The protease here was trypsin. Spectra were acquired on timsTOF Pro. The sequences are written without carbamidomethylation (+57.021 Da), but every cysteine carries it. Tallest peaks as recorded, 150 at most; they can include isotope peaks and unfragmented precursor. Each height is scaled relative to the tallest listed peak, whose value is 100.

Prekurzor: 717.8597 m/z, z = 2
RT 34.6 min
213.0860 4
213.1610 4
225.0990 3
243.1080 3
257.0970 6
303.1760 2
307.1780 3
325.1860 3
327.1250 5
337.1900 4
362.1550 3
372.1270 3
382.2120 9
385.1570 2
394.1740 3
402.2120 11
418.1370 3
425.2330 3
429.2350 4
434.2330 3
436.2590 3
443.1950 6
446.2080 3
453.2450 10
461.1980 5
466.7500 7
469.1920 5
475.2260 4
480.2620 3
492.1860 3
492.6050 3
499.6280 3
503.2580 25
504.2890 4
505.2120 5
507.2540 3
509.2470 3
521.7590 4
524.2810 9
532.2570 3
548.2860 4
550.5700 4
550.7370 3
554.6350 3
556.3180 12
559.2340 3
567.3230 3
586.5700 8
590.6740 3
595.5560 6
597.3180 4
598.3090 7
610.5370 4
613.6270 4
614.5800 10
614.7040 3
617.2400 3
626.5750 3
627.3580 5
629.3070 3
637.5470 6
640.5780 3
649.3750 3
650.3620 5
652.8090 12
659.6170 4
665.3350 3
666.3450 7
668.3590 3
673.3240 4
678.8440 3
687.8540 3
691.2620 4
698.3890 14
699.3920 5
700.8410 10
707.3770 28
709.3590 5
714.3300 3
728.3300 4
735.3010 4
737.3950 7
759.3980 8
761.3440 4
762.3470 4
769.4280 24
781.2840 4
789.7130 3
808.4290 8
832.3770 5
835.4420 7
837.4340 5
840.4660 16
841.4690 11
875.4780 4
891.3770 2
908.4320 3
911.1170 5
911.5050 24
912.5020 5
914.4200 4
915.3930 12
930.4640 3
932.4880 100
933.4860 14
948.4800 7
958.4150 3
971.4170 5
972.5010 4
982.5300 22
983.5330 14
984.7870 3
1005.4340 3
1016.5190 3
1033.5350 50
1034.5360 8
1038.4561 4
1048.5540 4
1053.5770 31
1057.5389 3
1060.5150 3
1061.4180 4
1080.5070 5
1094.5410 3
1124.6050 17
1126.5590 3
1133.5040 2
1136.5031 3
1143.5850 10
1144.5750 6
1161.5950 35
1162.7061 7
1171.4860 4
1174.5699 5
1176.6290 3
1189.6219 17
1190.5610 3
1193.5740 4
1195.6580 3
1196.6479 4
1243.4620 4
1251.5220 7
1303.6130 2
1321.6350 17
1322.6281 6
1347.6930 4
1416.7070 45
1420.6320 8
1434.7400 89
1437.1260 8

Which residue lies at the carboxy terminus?
That is arginine (R).

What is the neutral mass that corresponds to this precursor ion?
1433.705 Da. Working: subtract the proton mass 1.00728 from the m/z, then multiply by 2.

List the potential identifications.
ICQTPQGFTVQR
Probability: 0.99

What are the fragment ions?
| m/z | ion |
|---|---|
| 932.4880 | y(8) |
| 1033.5350 | y(9) |
| 1161.5950 | y(10) |
| 707.3770 | y(6) |
| 1321.6350 | y(11) |
| 933.4860 | y(8) iso1 |
| 652.8090 | y(11)-NH3++ |
| 915.3930 | b(8)-NH3 |
| 1143.5850 | y(10)-H2O |
| 1034.5360 | y(9) iso1 |
| 466.7500 | y(8)++ |
| 835.4420 | y(7) |
| 1322.6281 | y(11) iso1 |
| 650.3620 | y(5) |
| 709.3590 | precursor-NH3++ |
| 728.3300 | b(6) |
| 914.4200 | b(8)-H2O |
| 1016.5190 | y(9)-NH3 |
| 385.1570 | b(3)-NH3 |
| 1303.6130 | y(11)-H2O |
| 303.1760 | y(2) |

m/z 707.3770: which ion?
m/z 707.3770 is labelled y(6), which refers to the last 6 residues (GFTVQR), charge 1+.

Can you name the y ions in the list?
y2, y5, y6, y7, y8, y9, y10 and y11.

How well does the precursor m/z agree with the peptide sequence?
By calculation the m/z is 717.8615, which means an error of -2.6 ppm.

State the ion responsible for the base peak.
m/z 932.4880 is identified as y(8), representing the last 8 residues (PQGFTVQR), charge 1+.